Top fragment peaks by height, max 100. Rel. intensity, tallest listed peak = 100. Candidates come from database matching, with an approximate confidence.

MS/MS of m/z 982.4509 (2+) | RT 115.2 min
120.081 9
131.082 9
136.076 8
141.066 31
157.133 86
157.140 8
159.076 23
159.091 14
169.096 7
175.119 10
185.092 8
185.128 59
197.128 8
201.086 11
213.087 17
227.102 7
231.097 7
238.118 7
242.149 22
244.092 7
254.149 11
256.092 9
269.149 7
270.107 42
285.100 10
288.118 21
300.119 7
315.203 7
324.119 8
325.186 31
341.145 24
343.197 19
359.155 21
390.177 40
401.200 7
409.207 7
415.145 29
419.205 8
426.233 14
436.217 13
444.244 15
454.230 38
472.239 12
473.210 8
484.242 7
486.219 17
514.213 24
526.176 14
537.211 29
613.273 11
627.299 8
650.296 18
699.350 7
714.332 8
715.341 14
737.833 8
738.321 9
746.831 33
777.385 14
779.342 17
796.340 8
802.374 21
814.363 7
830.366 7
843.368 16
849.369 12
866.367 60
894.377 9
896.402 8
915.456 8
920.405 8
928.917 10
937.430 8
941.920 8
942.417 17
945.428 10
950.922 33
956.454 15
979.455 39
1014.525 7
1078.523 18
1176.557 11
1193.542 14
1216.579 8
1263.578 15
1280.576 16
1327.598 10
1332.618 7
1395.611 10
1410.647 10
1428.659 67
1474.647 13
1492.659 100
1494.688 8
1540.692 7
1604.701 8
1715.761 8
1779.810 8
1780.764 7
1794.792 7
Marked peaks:
* 120.081 = imm. F
* 131.082 = internal-GT-CO
* 141.066 = internal-GT-H2O
* 157.133 = a2
* 159.076 = internal-GT
* 185.092 = internal-PD-CO
* 185.128 = b2
* 213.087 = internal-PD
* 227.102 = internal-EP
* 231.097 = internal-TE
* 242.149 = b3
* 270.107 = internal-GTE-H2O
* 285.100 = internal-M(ox)H
* 288.118 = internal-GTE
* 300.119 = internal-PDS
* 315.203 = a4
* 325.186 = b4-H2O
* 343.197 = b4
* 390.177 = y3
* 401.200 = internal-IGTE
* 415.145 = internal-PDSD
* 444.244 = a5
* 454.230 = b5-H2O
* 472.239 = b5
* 473.210 = y4-CH4SO
* 514.213 = internal-PDSDV
* 537.211 = y4
* 627.299 = internal-PDSDVL
* 650.296 = y5
* 715.341 = y6-CH4SO
* 737.833 = y13-H2O²⁺
* 746.831 = y13²⁺
* 779.342 = y6
* 802.374 = y7-CH4SO
* 866.367 = y7
* 915.456 = y8-CH4SO
* 979.455 = y8
* 1014.525 = y9-CH4SO
* 1078.523 = y9
* 1193.542 = y10
* 1216.579 = y11-CH4SO
* 1280.576 = y11
* 1395.611 = y12
* 1428.659 = y13-CH4SO
* 1474.647 = y13-H2O
* 1492.659 = y13
* 1715.761 = y16-CH4SO
Putative peptide: AIGTEPDSDVLSEIM(ox)HSF (confidence 0.99)
Calculated monoisotopic mass: 1962.8881 Da; Explained intensity: 66%; Cleavages seen: 14 of 17; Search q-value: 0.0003; Protein match: Importin-5 (IPO5, O00410); Measured neutral mass: 1962.887 Da; Residues the ladder does not order: A1-I2, H16-F18

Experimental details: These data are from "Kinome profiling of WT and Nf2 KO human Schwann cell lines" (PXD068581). The sample under study is from Homo sapiens. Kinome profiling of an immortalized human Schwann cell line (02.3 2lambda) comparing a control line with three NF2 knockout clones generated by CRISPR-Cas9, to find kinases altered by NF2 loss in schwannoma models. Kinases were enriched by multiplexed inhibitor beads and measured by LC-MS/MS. Sample conditions: strain: hTERT ipn02.3 2lambda Schwann cell line; material: cultured Schwann cells; genotype: NF2 knockout; clone: NF2 knockout clone 3; medium: DMEM with 10% fetal bovine serum; extract: multiplexed kinase inhibitor bead (MIB) enrichment. The protein sample was treated with trypsin for digestion. Acquisition: HCD on Q Exactive HF.